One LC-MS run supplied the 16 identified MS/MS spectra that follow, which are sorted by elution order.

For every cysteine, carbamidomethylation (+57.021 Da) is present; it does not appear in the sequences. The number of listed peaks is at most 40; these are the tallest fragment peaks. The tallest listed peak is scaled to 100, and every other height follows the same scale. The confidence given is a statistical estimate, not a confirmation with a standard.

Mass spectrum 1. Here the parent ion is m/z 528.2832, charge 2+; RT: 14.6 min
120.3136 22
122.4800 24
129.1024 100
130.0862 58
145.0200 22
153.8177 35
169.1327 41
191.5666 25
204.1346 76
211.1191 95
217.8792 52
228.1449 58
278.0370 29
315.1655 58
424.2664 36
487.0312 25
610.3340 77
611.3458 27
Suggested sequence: ARPVADNQGK
Match confidence: high, 90%
Ion assignments: 129.1024 = y1-H2O+, 130.0862 = y1-NH3+, 204.1346 = y2+, 211.1191 = b2-NH3+, 228.1449 = b2+, 315.1655 = y3-NH3+, 424.2664 = b4+, 610.3340 = b6+

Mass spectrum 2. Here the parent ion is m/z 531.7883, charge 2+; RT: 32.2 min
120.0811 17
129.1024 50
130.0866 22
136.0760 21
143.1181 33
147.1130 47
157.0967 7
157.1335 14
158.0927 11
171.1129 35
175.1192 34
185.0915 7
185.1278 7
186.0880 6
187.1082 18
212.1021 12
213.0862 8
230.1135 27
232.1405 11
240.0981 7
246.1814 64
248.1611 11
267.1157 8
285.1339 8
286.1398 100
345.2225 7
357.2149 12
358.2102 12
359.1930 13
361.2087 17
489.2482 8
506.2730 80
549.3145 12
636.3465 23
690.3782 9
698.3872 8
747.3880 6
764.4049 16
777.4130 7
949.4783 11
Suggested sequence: LGQQSGFIGR
Match confidence: very high, 99%
Ion assignments: 120.0811 = Imm-F, 143.1181 = a2+, 158.0927 = y1-NH3+, 171.1129 = b2+, 175.1192 = y1+, 232.1405 = y2+, 345.2225 = y3+, 549.3145 = y5+, 636.3465 = y6+, 764.4049 = y7+, 949.4783 = y9+

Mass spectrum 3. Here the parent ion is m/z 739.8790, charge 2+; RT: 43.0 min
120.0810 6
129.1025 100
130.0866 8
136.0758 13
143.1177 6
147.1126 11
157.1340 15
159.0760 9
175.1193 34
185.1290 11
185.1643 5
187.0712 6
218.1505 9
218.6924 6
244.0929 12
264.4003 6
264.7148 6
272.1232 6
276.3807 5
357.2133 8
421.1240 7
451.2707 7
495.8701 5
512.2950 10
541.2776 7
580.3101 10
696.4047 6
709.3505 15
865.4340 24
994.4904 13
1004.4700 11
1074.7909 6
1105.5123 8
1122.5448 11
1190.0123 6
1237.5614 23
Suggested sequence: LKDQEGVEEYIR
Match confidence: very high, 99%
Ion assignments: 136.0758 = Imm-Y, 175.1193 = y1+, 357.2133 = b3+, 451.2707 = y3+, 580.3101 = y4+, 709.3505 = y5+, 865.4340 = y7+, 994.4904 = y8+, 1105.5123 = y9-NH3+, 1122.5448 = y9+, 1237.5614 = y10+

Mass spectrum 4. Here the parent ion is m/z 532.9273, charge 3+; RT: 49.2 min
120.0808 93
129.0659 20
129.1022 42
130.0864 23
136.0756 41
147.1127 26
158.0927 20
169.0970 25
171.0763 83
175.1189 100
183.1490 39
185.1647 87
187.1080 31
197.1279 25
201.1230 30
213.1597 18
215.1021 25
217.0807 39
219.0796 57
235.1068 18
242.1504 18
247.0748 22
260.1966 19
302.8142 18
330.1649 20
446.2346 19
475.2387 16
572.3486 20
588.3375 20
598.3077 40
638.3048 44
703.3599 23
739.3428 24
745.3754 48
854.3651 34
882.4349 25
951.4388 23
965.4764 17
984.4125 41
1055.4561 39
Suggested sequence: VITDIAGSSDYYHR
Match confidence: high, 90%
Ion assignments: 136.0756 = Imm-Y, 158.0927 = y1-NH3+, 175.1189 = y1+, 185.1647 = a2+, 213.1597 = b2+, 242.1504 = internal IAG, 330.1649 = internal ITD, 475.2387 = y3+, 638.3048 = y4+, 984.4125 = y8+, 1055.4561 = y9+

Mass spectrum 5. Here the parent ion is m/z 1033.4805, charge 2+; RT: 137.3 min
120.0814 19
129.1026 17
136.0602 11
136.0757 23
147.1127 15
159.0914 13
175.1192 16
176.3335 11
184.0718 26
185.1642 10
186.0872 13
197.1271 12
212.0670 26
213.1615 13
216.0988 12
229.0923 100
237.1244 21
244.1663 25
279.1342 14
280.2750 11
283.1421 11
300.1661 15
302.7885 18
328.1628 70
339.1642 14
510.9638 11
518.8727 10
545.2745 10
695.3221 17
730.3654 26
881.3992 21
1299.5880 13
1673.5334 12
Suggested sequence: NNVVSQQMNAVWCSGFPK
Match confidence: high, 90%
Ion assignments: 120.0814 = Imm-F, 129.1026 = y1-H2O+, 147.1127 = y1+, 159.0914 = Imm-W, 186.0872 = internal NA, 212.0670 = b2-NH3+, 216.0988 = internal SQ, 229.0923 = b2+, 244.1663 = y2+, 300.1661 = a3+, 328.1628 = b3+, 695.3221 = y6+, 881.3992 = y7+

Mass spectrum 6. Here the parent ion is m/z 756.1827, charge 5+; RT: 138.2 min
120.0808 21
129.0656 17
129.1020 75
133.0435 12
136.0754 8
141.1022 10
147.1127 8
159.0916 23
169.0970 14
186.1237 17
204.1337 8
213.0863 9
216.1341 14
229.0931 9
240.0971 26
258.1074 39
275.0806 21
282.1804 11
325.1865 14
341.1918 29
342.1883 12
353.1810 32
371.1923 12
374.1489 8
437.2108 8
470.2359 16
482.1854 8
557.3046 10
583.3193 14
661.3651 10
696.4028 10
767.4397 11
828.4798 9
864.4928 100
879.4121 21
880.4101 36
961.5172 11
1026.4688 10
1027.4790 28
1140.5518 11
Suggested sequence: SKPPFPATSGAWGKPTCVNNVETLCNVPAIIEHGK
Match confidence: high, 90%
Ion assignments: 120.0808 = Imm-F, 129.1020 = y1-H2O+, 133.0435 = Imm-C(cam), 147.1127 = y1+, 159.0916 = Imm-W, 186.1237 = y2-H2O+, 204.1337 = y2+, 216.1341 = b2+, 282.1804 = internal PAI, 341.1918 = y3+, 374.1489 = internal CVN, 437.2108 = internal IEHG, 470.2359 = y4+, 557.3046 = b5+, 583.3193 = y5+, 661.3651 = internal PAIIEH, 696.4028 = y6+, 767.4397 = y7+, 864.4928 = y8+

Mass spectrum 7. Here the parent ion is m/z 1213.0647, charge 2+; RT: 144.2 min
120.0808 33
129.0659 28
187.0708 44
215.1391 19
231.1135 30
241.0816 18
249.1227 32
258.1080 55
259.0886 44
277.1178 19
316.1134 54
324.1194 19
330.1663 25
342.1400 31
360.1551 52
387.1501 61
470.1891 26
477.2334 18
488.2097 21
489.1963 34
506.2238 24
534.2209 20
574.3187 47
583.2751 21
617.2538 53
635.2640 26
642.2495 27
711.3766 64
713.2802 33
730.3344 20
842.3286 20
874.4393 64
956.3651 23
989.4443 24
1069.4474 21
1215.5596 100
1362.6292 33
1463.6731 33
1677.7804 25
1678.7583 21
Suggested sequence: AGEEFTIDVTFPEDYHAENLK
Match confidence: very high, 99%
Ion assignments: 120.0808 = Imm-F, 129.0659 = b2+, 187.0708 = internal GE, 215.1391 = internal TI, 231.1135 = internal FT-H2O, 249.1227 = internal FT, 258.1080 = b3+, 277.1178 = internal EF, 316.1134 = internal GEE, 330.1663 = internal TID, 387.1501 = b4+, 477.2334 = internal FTID, 489.1963 = internal FPED, 506.2238 = a5+, 534.2209 = b5+, 574.3187 = y5+, 617.2538 = b6-H2O+, 635.2640 = b6+, 642.2495 = internal PEDYH, 711.3766 = y6+, 730.3344 = b7-H2O+, 874.4393 = y7+, 1215.5596 = y10+, 1362.6292 = y11+, 1463.6731 = y12+, 1677.7804 = y14+

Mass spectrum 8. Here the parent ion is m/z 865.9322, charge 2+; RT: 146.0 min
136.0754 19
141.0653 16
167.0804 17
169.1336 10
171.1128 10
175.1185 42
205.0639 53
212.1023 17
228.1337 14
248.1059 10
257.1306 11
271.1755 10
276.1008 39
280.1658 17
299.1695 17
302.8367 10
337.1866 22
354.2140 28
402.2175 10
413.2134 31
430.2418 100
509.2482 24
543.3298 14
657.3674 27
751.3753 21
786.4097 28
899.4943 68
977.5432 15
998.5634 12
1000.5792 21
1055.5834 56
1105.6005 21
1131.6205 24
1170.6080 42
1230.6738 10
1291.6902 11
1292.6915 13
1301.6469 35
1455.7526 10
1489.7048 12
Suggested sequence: AGLGMMDGVLENIPSAR
Match confidence: very high, 99%
Ion assignments: 171.1128 = internal GL, 175.1185 = y1+, 228.1337 = internal NI, 271.1755 = a4+, 299.1695 = b4+, 413.2134 = y4-NH3+, 430.2418 = y4+, 543.3298 = y5+, 657.3674 = y6+, 786.4097 = y7+, 899.4943 = y8+, 998.5634 = y9+, 1055.5834 = y10+, 1170.6080 = y11+, 1489.7048 = y14+
Another precursor seems to contribute: M(ox)GAYSVQLLLEGYGGR, charge 2, m/z 865.43; its peaks: 205.0639 = b2+, 276.1008 = b3+, 509.2482 = y5+, 751.3753 = y7+, 977.5432 = y9+, 1105.6005 = y10+

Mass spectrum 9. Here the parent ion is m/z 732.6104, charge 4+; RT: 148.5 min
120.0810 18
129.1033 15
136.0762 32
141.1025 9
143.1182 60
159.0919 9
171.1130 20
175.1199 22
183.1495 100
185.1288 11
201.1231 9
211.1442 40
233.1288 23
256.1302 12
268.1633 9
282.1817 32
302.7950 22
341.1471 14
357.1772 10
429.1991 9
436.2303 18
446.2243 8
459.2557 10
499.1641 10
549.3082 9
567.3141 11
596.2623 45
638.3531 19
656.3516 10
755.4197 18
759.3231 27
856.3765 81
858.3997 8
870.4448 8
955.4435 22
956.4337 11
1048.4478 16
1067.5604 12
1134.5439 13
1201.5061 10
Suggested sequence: GIPIATTTAVALVEHHDMDVPYCFNR
Match confidence: high, 90%
Ion assignments: 120.0810 = Imm-F, 136.0762 = Imm-Y, 143.1182 = a2+, 171.1130 = b2+, 175.1199 = y1+, 183.1495 = internal IP-CO, 185.1288 = internal IA, 211.1442 = internal IP, 268.1633 = b3+, 282.1817 = internal PIA, 436.2303 = y3+, 596.2623 = y4+, 755.4197 = b8+, 759.3231 = y5+, 856.3765 = y6+, 955.4435 = y7+, 1201.5061 = y9+

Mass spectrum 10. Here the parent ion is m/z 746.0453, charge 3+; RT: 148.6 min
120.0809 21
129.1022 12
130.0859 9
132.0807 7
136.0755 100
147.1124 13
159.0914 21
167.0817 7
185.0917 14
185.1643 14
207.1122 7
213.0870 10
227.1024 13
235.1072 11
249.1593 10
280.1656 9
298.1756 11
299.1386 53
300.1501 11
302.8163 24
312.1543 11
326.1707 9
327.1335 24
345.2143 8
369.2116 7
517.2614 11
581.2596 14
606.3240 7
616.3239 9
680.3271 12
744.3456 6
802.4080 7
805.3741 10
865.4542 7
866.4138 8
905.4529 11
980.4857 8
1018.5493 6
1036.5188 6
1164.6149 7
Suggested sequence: VIPSIAYTEPEVAWVGM(ox)TEK
Match confidence: high, 90%
Ion assignments: 129.1022 = y1-H2O+, 130.0859 = y1-NH3+, 136.0755 = Imm-Y, 147.1124 = y1+, 159.0914 = Imm-W, 185.1643 = a2+, 280.1656 = internal IPS-H2O, 298.1756 = internal IPS, 326.1707 = internal PEV, 369.2116 = internal PSIA, 517.2614 = y5-CH4SO+, 581.2596 = y5+, 680.3271 = y6+, 802.4080 = y7-CH4SO+, 866.4138 = y7+, 1036.5188 = y9+
Another precursor seems to contribute: DPVYLALDFNPTK, charge 2, m/z 746.89; its peaks: 213.0870 = b2+, 312.1543 = b3+, 345.2143 = y3+, 606.3240 = y5+, 1018.5493 = y9+

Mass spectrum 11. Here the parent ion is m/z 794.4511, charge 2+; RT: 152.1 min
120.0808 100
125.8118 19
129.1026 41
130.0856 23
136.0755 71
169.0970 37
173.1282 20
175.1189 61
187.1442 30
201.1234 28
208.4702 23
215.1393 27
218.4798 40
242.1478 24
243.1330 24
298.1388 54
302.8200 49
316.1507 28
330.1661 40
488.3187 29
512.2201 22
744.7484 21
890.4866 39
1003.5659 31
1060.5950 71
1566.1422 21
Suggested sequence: VSELVGLSLSDISLR
Match confidence: high, 90%
Ion assignments: 169.0970 = b2-H2O+, 175.1189 = y1+, 298.1388 = b3-H2O+, 316.1507 = b3+, 330.1661 = internal SEL, 488.3187 = y4+, 890.4866 = y8+, 1003.5659 = y9+, 1060.5950 = y10+

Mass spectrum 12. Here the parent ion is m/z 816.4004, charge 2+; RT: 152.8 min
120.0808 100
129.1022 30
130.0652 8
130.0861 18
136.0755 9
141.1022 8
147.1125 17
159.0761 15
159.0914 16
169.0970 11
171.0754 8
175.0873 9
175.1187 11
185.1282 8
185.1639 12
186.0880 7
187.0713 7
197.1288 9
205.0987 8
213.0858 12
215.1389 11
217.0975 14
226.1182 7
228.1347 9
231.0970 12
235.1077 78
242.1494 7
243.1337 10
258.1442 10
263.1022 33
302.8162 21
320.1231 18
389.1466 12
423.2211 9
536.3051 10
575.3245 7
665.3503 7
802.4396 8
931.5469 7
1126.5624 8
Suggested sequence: DFGSVDAFKELFEK
Match confidence: very high, 99%
Ion assignments: 120.0808 = Imm-F, 129.1022 = y1-H2O+, 130.0861 = y1-NH3+, 147.1125 = y1+, 159.0761 = internal DA-CO, 187.0713 = internal DA, 205.0987 = internal FG, 215.1389 = internal EL-CO, 235.1077 = a2+, 243.1337 = internal EL, 258.1442 = y2-H2O+, 263.1022 = b2+, 320.1231 = b3+, 389.1466 = b4-H2O+, 423.2211 = y3+, 536.3051 = y4+, 665.3503 = y5+, 1126.5624 = y9+

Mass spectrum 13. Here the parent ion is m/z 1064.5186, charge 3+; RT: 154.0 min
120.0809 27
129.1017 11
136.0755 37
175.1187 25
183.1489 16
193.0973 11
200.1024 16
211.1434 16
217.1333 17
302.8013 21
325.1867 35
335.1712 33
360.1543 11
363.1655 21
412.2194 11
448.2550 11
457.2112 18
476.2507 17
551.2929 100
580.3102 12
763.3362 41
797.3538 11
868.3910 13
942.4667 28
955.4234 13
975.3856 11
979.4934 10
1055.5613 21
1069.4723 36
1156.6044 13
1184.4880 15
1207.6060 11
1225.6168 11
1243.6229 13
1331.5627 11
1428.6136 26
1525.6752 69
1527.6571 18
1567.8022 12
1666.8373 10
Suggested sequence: AAGYILSEHITSPLNVPPFDNSAMDGYGVR
Match confidence: very high, 99%
Ion assignments: 120.0809 = Imm-F, 136.0755 = Imm-Y, 175.1187 = y1+, 183.1489 = internal PL-CO, 200.1024 = b3+, 211.1434 = internal PL, 325.1867 = internal PLN, 335.1712 = a4+, 360.1543 = internal PFD, 363.1655 = b4+, 412.2194 = internal SPLN, 448.2550 = a5+, 476.2507 = b5+, 551.2929 = y5+, 763.3362 = y14++, 797.3538 = y7+, 868.3910 = y8+, 942.4667 = b9+, 955.4234 = y9+, 1055.5613 = b10+, 1069.4723 = y10+, 1156.6044 = b11+, 1184.4880 = y11+, 1225.6168 = b12-H2O+, 1243.6229 = b12+, 1331.5627 = y12+, 1428.6136 = y13+, 1525.6752 = y14+, 1567.8022 = b15+

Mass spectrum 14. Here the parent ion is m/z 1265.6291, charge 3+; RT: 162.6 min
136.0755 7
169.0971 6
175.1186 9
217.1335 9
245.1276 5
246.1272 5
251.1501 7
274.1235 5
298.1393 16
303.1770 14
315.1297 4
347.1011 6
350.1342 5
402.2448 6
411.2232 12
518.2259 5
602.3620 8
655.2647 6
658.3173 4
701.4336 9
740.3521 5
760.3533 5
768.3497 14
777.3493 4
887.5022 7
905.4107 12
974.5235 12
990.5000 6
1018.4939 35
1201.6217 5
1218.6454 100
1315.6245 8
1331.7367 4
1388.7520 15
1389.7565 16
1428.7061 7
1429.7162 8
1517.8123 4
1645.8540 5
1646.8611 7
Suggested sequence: IHPGDEQQLPAEIYGECIVEQGIPFSGEVSLVGAR
Match confidence: very high, 99%
Ion assignments: 136.0755 = Imm-Y, 169.0971 = internal PA, 175.1186 = y1+, 217.1335 = internal PF-CO, 245.1276 = internal PF, 246.1272 = internal CI-CO, 251.1501 = b2+, 274.1235 = internal CI, 298.1393 = internal PAE, 303.1770 = y3+, 315.1297 = internal EQG, 347.1011 = internal GEC, 350.1342 = internal YGE, 402.2448 = y4+, 411.2232 = internal LPAE, 518.2259 = internal PFSGE, 602.3620 = y6+, 655.2647 = internal PGDEQQ, 658.3173 = b12++, 701.4336 = y7+, 777.3493 = b7+, 905.4107 = b8+, 974.5235 = y10+, 990.5000 = a9+, 1018.4939 = b9+, 1201.6217 = y12-NH3+, 1218.6454 = y12+, 1315.6245 = b12+, 1331.7367 = y13+, 1388.7520 = y14+, 1389.7565 = y14+ isotope, 1428.7061 = b13+, 1429.7162 = b13+ isotope, 1645.8540 = y16+, 1646.8611 = y16+ isotope

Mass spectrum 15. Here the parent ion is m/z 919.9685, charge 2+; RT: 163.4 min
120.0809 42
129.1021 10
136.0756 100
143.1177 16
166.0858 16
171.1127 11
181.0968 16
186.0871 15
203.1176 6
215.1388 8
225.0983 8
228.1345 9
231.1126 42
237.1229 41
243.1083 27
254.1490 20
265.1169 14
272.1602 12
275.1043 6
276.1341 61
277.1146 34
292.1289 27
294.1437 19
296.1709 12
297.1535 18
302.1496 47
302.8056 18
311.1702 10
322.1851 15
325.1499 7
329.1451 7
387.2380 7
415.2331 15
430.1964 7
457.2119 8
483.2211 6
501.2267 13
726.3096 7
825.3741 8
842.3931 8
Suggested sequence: ANGVATDNVVGLGLTYQF
Match confidence: high, 90%
Ion assignments: 120.0809 = Imm-F, 136.0756 = Imm-Y, 166.0858 = y1+, 186.0871 = b2+, 225.0983 = b3-H2O+, 228.1345 = internal GVA, 243.1083 = b3+, 254.1490 = internal VAT-H2O, 272.1602 = internal VAT, 276.1341 = y2-H2O+, 277.1146 = y2-NH3+, 294.1437 = y2+, 325.1499 = b4-NH3+, 329.1451 = internal DNV, 457.2119 = y3+, 726.3096 = b8-NH3+, 825.3741 = b9-NH3+, 842.3931 = b9+

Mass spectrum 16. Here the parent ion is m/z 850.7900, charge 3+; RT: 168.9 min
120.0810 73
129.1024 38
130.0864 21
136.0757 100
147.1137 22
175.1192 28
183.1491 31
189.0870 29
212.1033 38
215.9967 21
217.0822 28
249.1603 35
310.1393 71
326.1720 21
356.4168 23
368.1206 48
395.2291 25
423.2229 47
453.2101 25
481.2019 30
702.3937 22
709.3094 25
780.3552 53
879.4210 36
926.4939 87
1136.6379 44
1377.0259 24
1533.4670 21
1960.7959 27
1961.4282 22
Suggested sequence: DDHILDAVLPPDIPIPNIAEVQR
Match confidence: high, 90%
Ion assignments: 175.1192 = y1+, 310.1393 = internal PPD, 326.1720 = internal PDI, 368.1206 = b3+, 423.2229 = internal LPPD, 453.2101 = a4+, 481.2019 = b4+, 709.3094 = b6+, 780.3552 = b7+, 879.4210 = b8+, 926.4939 = y8+, 1136.6379 = y10+

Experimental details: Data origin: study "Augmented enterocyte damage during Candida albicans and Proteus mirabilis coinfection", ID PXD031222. Organisms in this study: Candida albicans and Proteus mirabilis HI4320. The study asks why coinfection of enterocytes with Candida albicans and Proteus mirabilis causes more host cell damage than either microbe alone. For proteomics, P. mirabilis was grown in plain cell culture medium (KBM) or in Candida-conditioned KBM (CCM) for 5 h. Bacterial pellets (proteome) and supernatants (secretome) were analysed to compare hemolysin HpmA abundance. Recorded for this sample: strain: HI4320; medium: KBM cell culture medium; treatment: none (unconditioned medium); time: 5 h. Digestion protease: trypsin. The spectra were recorded on Q Exactive HF.